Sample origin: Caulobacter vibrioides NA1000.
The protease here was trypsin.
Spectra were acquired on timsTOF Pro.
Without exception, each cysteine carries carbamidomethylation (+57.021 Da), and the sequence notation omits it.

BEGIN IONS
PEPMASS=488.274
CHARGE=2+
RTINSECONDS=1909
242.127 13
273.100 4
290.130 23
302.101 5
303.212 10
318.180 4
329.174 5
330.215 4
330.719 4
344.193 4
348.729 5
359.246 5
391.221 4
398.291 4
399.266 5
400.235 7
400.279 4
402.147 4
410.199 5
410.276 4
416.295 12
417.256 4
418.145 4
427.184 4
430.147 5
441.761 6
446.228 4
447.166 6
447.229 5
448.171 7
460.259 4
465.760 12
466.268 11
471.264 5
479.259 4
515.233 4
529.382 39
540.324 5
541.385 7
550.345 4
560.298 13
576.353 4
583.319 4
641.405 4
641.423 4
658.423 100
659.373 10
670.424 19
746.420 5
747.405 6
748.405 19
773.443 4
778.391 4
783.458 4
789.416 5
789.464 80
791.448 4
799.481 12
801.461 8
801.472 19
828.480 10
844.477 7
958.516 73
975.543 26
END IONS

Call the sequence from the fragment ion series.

The precursor at m/z 488.274 with charge 2+ has a neutral mass of 974.533 Da.

Beginning at water plus a proton (19.018), read the y ions from the C-terminus:
y2 303.212: +284.194 = a gap (could be K + R, in either order)
y3 416.295: +113.083 = L/I
y4 529.382: +113.087 = L/I
y5 658.423: +129.041 = E
y6 789.464: +131.041 = M
Remaining mass between the last y ion and MH+: 186.08 = W

From these steps alone: WMELL<284.194>. L = Leu or Ile.

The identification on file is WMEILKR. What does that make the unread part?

The gap of 284.194 is KR, calculated 284.196.
Its calculated mass is 974.537 Da, and the precursor gives 974.533.

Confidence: 0.99
What each peak is: 290.130 a2, 303.212 y2, 399.266 y3-NH3, 416.295 y3, 447.166 b3, 529.382 y4, 641.405 y5-NH3, 658.423 y5, 789.464 y6, 975.543 precursor